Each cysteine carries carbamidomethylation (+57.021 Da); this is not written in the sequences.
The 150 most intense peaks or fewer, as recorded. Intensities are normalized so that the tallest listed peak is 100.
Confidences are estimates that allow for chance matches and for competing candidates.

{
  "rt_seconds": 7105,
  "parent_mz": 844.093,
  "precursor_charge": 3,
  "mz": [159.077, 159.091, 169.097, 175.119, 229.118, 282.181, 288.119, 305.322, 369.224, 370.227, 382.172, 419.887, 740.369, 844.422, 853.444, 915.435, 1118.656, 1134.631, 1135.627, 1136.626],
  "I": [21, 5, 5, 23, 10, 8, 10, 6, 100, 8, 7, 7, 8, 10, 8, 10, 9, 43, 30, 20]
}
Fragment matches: 175.119 y1; 369.224 y3; 740.369 y7; 853.444 y8; 1134.631 y11; 159.077 b2; 288.119 b3; 169.097 int(PA); 282.181 int(LPA); 370.227 y3 isotope; 1135.627 y11 isotope; 1136.626 y11 2nd isotope
Shortlist:
#1 SAEYSATAIQNM(ox)LPAILQAGDPPR: 0.90
Modified residues: oxidation on M12
Formula: C109H176N30O37S
Calculated mass: 2529.2533 Da
Explained intensity: 82%
Protein: Uncharacterized protein (THAPSDRAFT_21916, B8BYQ5)
Residues the ladder does not order: S1-A2, Y4-L13, P14-I16, Q18-D21

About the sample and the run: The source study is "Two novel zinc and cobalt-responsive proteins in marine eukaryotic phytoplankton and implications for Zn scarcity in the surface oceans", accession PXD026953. Experimental condition: organism: Thalassiosira pseudonana; strain: CCMP1335; material: whole cells; treatment: cobalt added (no zinc); time: log phase; medium: EDTA-buffered trace metal seawater medium. Enzyme: trypsin. Note that the instrument was Q Exactive.